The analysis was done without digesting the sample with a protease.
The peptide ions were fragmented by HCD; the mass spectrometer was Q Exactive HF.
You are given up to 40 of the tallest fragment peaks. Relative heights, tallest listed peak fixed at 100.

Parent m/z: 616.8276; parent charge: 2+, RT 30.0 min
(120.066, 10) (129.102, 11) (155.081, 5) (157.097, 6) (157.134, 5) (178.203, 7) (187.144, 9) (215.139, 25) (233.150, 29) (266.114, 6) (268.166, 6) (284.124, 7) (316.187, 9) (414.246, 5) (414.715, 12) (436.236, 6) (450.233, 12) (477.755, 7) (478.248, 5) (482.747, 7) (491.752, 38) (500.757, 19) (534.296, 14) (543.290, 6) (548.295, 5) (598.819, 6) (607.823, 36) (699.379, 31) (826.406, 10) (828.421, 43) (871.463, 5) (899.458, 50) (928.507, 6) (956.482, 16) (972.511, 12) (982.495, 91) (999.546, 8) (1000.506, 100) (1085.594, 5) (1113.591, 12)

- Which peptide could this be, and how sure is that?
  GVTREGVEATLT, 99%

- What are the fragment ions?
  120.066 [y1] | 129.102 [a2] | 157.097 [b2] | 215.139 [y2-H2O] | 233.150 [y2] | 316.187 [y3-H2O] | 414.246 [b4] | 414.715 [b8²⁺] | 450.233 [b9²⁺] | 491.752 [b10-H2O²⁺] | 500.757 [b10²⁺] | 543.290 [b5] | 548.295 [b11-H2O²⁺] | 607.823 [precursor-H2O²⁺] | 699.379 [b7] | 828.421 [b8] | 871.463 [a9] | 899.458 [b9] | 972.511 [a10] | 982.495 [b10-H2O] | 1000.506 [b10] | 1085.594 [a11] | 1113.591 [b11]

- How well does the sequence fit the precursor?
  Theoretical m/z = 616.8277, thus error = -0.1 ppm.

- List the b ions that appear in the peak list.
  b2, b4, b5, b7, b8, b9, b10 and b11.